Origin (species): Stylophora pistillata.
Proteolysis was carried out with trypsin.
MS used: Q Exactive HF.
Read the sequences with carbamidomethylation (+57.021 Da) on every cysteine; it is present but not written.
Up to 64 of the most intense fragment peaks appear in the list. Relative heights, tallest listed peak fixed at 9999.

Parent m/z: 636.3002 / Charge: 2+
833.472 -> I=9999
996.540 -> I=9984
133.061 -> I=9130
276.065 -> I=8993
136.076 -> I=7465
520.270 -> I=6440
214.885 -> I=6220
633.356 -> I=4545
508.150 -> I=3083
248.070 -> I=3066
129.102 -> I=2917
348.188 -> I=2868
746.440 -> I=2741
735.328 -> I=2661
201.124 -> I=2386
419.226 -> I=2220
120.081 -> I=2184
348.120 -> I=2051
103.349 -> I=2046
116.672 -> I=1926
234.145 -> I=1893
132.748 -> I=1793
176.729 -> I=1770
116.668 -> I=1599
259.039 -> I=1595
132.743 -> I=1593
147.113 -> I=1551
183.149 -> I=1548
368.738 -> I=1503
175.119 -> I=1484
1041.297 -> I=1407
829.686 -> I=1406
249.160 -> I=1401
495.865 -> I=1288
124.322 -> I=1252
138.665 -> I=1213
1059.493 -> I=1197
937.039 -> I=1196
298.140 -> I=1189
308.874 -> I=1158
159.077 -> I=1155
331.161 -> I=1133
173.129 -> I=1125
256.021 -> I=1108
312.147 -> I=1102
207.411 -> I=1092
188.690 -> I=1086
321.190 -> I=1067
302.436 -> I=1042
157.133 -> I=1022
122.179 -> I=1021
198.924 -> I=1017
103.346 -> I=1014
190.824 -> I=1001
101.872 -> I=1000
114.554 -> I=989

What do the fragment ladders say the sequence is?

The precursor sits at m/z 636.3002 with charge 2+, so the neutral mass is 1270.586 Da.

y series read C-terminus first; origin at water plus a proton (19.018):
y1 147.113: +128.095 = K
y2 234.145: +87.032 = S
y3 348.188: +114.043 = N
y4 419.226: +71.038 = A
y5 520.270: +101.044 = T
y6 633.356: +113.086 = L/I
y7 746.440: +113.084 = L/I
y8 833.472: +87.032 = S
y9 996.540: +163.068 = Y
Whole peptide (MH+) minus the last y ion: 275.05 = a mass that would fit C(+57.02) + D

That gives <275.05>YSLLTANSK; these steps do not settle the rest. L is written for L/I.

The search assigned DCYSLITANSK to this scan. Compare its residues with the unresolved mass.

The gap of 275.05 is DC[+57.0215], calculated 275.058.
Total: 1270.586 Da calculated, 1270.586 Da from the precursor.

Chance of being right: 99%
Matched peaks:
129.102  y1-H2O+
136.076  immonium Y
147.113  y1+
173.129  int(SL-CO)
201.124  int(SL)
234.145  y2+
248.070  a2+
276.065  b2+
331.161  y3-NH3+
348.188  y3+
419.226  y4+
508.150  b4-H2O+
520.270  y5+
633.356  y6+
746.440  y7+
833.472  y8+
996.540  y9+